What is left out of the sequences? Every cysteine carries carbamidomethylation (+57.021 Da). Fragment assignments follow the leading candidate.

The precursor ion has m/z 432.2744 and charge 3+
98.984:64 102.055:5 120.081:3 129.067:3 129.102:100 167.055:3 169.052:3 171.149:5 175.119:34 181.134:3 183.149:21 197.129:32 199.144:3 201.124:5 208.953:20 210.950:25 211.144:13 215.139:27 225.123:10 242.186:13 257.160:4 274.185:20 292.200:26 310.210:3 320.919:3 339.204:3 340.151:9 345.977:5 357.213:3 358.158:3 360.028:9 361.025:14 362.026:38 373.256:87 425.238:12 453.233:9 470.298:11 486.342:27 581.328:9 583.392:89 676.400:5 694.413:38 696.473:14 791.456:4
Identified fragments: 175.119 = y1, 274.185 = y2, 373.256 = y3, 486.342 = y4, 583.392 = y5, 292.200 = y5 2+, 696.473 = y6, 358.158 = b3, 257.160 = y2-NH3, 225.123 = b2-H2O, 340.151 = b3-H2O, 453.233 = b4-H2O, 581.328 = b5-H2O, 694.413 = b6-H2O, 791.456 = b7-H2O, 102.055 = a1, 215.139 = a2, 171.149 = internal VV-CO, 183.149 = internal IP-CO, 199.144 = internal VV, 211.144 = internal IP, 242.186 = internal LK, 310.210 = internal PIV, 357.213 = internal DLK, 470.298 = internal LDLK
Match: ELDLKIPIVVR, 0.99
Calculated monoisotopic mass: 1293.8020 Da
Precursor mass error: -0.5 ppm
Explained intensity: 58%
Bond coverage: 7 of 10
Source protein: Succinate--CoA ligase [ADP-forming] subunit beta, mitochondrial (suca-1, P53588)
Stretches of unproven order: E1-D3, L4-K5

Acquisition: The specimen is from Caenorhabditis elegans. Sample conditions: material: whole animals, neuronal proteins labelled by TurboID; genotype: pkc-1(nj3) loss of function; pan-neuronal TurboID; time: young adult; extract: streptavidin-enriched proteins, total peptides. The sample was digested using trypsin. The instrument in this experiment was Q Exactive HF; ions were fragmented by HCD.